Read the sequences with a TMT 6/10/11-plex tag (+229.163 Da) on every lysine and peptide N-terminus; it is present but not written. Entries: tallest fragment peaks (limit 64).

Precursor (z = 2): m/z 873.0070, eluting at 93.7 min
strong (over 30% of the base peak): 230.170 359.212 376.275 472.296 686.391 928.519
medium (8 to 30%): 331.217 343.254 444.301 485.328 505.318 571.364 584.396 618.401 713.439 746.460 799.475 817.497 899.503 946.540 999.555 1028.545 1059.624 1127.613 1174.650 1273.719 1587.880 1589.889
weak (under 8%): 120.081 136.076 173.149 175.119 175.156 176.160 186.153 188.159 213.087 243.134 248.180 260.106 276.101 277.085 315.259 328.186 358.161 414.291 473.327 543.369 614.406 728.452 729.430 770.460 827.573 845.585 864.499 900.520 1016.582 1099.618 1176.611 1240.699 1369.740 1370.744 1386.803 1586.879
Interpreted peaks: 230.170 whole tag, 243.134 internal LE, 328.186 internal IVD, 331.217 a1, 358.161 internal DLE, 359.212 b1, 376.275 y1, 444.301 a2, 472.296 b2, 505.318 y2, 543.369 a3, 571.364 b3, 618.401 y3, 686.391 b4, 728.452 y4-H2O, 729.430 y4-NH3, 746.460 y4, 799.475 b5, 817.497 y5, 864.499 precursor-NH3²⁺, 900.520 a6, 928.519 b6, 946.540 y6, 999.555 b7, 1059.624 y7, 1099.618 a8, 1127.613 b8, 1174.650 y8, 1240.699 b9, 1273.719 y9, 1369.740 b10, 1370.744 b10 13C, 1386.803 y10
Suggested sequence: EIVDLEAQLEK (prob. 99%)
Modifications: only the fixed ones
Formula: C72[13C]8H135N15[15N]2O25
Monoisotopic mass: 1744.0024 Da
Bond coverage: 10 of 10
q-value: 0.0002
From protein: V-type proton ATPase subunit a (Vha100-5, Q9VKF6)
Species: Drosophila melanogaster
Measured neutral mass: 1743.999 Da

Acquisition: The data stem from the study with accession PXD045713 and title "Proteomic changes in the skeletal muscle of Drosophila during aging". Species: Drosophila melanogaster. Experimental condition: run type: fraction series; strain: w1118; material: thorax (skeletal muscle), male; mixed conditions: age 1 week and 8 weeks; fraction: 8. Proteolysis: trypsin. Instrument: Orbitrap Fusion, HCD.